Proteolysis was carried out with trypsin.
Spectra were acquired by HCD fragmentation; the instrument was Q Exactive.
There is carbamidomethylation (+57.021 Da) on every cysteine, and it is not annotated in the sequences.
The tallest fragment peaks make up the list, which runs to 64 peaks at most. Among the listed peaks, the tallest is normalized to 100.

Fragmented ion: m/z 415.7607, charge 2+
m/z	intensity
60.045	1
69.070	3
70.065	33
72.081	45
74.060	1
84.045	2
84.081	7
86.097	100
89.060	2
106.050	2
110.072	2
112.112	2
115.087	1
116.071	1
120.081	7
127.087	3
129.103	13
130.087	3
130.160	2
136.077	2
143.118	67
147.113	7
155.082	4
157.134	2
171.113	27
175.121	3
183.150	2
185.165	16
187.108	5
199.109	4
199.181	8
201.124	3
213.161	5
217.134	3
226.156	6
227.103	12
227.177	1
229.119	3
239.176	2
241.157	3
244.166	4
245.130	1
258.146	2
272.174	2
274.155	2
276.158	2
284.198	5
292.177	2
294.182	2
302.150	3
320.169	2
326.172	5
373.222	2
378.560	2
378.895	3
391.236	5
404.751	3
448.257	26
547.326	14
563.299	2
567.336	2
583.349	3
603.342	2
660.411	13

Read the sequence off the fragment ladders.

Precursor: m/z 415.7607; charge: 2+; neutral mass: 829.507 Da.

With water plus a proton (19.018) as the starting point, the y ladder from the C-terminus reads:
y1 147.113: +128.095 = K
y2 294.182: +147.069 = F
y3 391.236: +97.054 = P
y4 448.257: +57.021 = G
y5 547.326: +99.069 = V
y6 660.411: +113.085 = L/I
Spacing between the final y ion and MH+: 170.10 = a mass that would fit A + V, or G + L/I

b series from the N-terminal end, starting value H+ (1.007):
b2 171.113: +170.106 = a mass that would fit A + V, or G + L/I
b3 284.198: +113.085 = L/I

Result: [170.106]LVGPFK, incomplete where a mass is shown. L = Leu or Ile.

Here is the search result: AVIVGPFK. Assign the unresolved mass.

The gap of 170.106 is AV, calculated 170.106.
The whole peptide comes to 829.506 Da, against 829.507 measured.

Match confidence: 0.99
Peak annotations: 70.065 immonium P, 72.081 immonium V, 84.081 immonium K-NH3, 86.097 immonium L/I, 120.081 immonium F, 127.087 int(GP-CO), 129.103 y_1-H2O, 130.087 y_1-NH3, 143.118 a_2, 147.113 y_1, 155.082 int(GP), 171.113 b_2, 185.165 int(VI-CO), 213.161 int(VI), 217.134 int(PF-CO), 245.130 int(PF), 284.198 b_3, 294.182 y_2, 302.150 int(GPF), 373.222 y_3-H2O, 391.236 y_3, 448.257 y_4, 547.326 y_5, 660.411 y_6